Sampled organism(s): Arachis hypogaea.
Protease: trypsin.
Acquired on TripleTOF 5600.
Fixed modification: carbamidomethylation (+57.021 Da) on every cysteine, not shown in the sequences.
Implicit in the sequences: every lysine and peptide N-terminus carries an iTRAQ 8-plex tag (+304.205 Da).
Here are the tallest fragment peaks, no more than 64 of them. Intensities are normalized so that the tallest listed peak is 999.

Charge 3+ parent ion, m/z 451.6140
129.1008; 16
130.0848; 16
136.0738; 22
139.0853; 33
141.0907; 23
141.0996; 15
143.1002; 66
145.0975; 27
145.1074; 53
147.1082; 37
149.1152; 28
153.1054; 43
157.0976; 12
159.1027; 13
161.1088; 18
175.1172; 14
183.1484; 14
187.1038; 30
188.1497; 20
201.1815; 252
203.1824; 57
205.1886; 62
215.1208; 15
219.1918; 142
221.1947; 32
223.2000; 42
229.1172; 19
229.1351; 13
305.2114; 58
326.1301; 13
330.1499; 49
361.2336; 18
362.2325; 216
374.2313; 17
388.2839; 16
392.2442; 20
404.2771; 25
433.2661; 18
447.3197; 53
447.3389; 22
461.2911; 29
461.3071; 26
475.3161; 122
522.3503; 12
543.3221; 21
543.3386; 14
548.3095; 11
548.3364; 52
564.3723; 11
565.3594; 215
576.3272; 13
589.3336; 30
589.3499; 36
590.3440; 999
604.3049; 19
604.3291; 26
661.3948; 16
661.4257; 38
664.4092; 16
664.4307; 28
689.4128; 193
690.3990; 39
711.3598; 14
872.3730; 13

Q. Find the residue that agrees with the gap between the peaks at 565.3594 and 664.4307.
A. The match is valine (V): gap 99.0713, residue mass 99.0684.

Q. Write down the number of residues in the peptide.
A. It contains 7 residues.

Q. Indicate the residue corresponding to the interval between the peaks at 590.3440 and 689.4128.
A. The gap is 99.0688, which matches valine (V), residue mass 99.0684.

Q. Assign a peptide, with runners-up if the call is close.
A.
- GLDVVNK (confidence 90%)

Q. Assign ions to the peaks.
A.
229.1172: int LD
305.2114: tag ion
362.2325: b1
447.3197: a2
475.3161: b2
548.3364: y2-NH3
565.3594: y2
590.3440: b3
664.4307: y3
689.4128: b4